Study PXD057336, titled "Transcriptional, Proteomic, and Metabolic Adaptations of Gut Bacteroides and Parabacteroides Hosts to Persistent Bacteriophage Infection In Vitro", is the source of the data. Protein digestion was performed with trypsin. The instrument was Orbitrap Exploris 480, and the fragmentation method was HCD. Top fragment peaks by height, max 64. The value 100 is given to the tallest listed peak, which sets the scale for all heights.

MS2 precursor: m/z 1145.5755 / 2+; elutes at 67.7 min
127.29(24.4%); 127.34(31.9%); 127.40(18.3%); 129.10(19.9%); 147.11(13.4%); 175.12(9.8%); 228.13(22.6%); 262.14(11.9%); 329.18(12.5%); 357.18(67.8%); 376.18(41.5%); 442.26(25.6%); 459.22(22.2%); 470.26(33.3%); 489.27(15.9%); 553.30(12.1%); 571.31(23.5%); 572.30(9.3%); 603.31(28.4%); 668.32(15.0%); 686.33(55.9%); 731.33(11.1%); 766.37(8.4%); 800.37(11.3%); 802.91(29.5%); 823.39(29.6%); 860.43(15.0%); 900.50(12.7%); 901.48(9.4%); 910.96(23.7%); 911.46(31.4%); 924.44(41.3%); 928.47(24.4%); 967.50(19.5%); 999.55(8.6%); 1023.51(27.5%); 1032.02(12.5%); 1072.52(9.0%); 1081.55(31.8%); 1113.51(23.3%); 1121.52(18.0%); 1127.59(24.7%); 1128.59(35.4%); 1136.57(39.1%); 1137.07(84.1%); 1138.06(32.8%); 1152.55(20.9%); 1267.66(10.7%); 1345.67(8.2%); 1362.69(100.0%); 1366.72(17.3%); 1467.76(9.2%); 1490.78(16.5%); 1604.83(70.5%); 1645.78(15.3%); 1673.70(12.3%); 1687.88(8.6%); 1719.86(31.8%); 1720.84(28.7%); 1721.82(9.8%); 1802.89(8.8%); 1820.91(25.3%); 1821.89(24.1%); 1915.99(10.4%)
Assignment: AGVEITN(+0.98)NKPIEVTGYNINDK (99%)
Modified residues: deamidation on N7
Error: -5.4 ppm
Bonds covered: 18 of 20
Measured neutral mass: 2289.136 Da
Fragment ions: [(147.11, "y1"), (262.14, "y2"), (376.18, "y3"), (489.27, "y4"), (603.31, "y5"), (766.37, "y6"), (823.39, "y7"), (924.44, "y8"), (1023.51, "y9"), (1152.55, "y10"), (1362.69, "y12"), (1490.78, "y13"), (1604.83, "y14"), (802.91, "y14 2+"), (1719.86, "y15"), (860.43, "y15 2+"), (1820.91, "y16"), (910.96, "y16 2+"), (967.50, "y17 2+"), (1032.02, "y18 2+"), (1081.55, "y19 2+"), (228.13, "b3"), (357.18, "b4"), (470.26, "b5"), (571.31, "b6"), (686.33, "b7"), (800.37, "b8"), (928.47, "b9"), (1267.66, "b12"), (1366.72, "b13"), (1467.76, "b14"), (1072.52, "b20 2+"), (129.10, "y1-H2O"), (1345.67, "y12-NH3"), (1802.89, "y16-H2O"), (553.30, "b6-H2O"), (668.32, "b7-H2O"), (329.18, "a4"), (442.26, "a5"), (1136.57, "parent-H2O 2+"), (1137.07, "parent-NH3 2+"), (459.22, "internal-TN(+0.98)NK"), (911.46, "y16 2+ isotope")]